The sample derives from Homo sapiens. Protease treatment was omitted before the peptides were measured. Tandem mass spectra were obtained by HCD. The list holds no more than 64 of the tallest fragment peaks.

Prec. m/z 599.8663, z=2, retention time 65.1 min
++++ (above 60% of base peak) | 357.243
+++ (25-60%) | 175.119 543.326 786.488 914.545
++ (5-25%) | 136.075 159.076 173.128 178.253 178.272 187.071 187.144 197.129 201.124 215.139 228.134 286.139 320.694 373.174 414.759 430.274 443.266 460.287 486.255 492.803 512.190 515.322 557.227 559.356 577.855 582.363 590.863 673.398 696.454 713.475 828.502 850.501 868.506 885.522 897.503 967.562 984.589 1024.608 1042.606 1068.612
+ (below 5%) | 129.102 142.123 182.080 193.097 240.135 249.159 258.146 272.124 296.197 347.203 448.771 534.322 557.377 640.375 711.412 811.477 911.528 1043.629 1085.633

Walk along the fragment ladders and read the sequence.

The precursor ion at m/z 599.8663 carries charge 2+, so its neutral mass is 1197.718 Da.

Stepping through the y ions from the C-terminus, beginning from water plus a proton (19.018):
y1 175.119: +156.101 = R
y? 713.475: +538.356 = a gap that this step does not resolve
y? 828.502: +115.027 = D
y? 885.522: +57.020 = G
y? 984.589: +99.067 = V
y? 1085.633: +101.044 = T
Between the last y ion and the whole peptide (MH+): 113.09 = L/I

b series from the N-terminal end, starting value H+ (1.007):
b2 215.139: +214.132 = a gap, perhaps L/I + T
b? 486.255: +271.116 = a gap, perhaps D + R
b? 868.506: +382.251 = a gap that this step does not resolve
b? 1024.608: +156.102 = R
Spacing between the final b ion and MH+ minus water: 156.11 = R

What the steps support is LTVGD<gap 382.251>RR; they leave the rest open. Read L as L or I.

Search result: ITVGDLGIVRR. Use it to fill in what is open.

LGIV weighs 382.258, for the gap of 382.251.
Its calculated mass is 1197.719 Da, and the precursor gives 1197.718.

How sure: confident, 99%
Fragment ions: 173.128 -> TV-CO internal; 175.119 -> y1; 187.144 -> a2; 197.129 -> b2-H2O; 201.124 -> TV internal; 215.139 -> b2; 240.135 -> TVG-H2O internal; 258.146 -> TVG internal; 272.124 -> VGD internal; 296.197 -> b3-H2O; 357.243 -> y6²⁺; 373.174 -> TVGD internal; 414.759 -> y7²⁺; 443.266 -> y8²⁺; 486.255 -> b5; 492.803 -> y9²⁺; 534.322 -> y10-H2O²⁺; 543.326 -> y10²⁺; 590.863 -> p-H2O²⁺; 696.454 -> y6-NH3; 713.475 -> y6; 811.477 -> y7-NH3; 828.502 -> y7; 850.501 -> b9-H2O; 868.506 -> b9; 885.522 -> y8; 967.562 -> y9-NH3; 984.589 -> y9; 1024.608 -> b10; 1068.612 -> y10-NH3; 1085.633 -> y10
Probable second peptide in the scan: DAVQLNVIATR (2+), giving 187.071 -> b2; 286.139 -> b3; 347.203 -> y3; 460.287 -> y4; 559.356 -> y5; 673.398 -> y6; 914.545 -> y8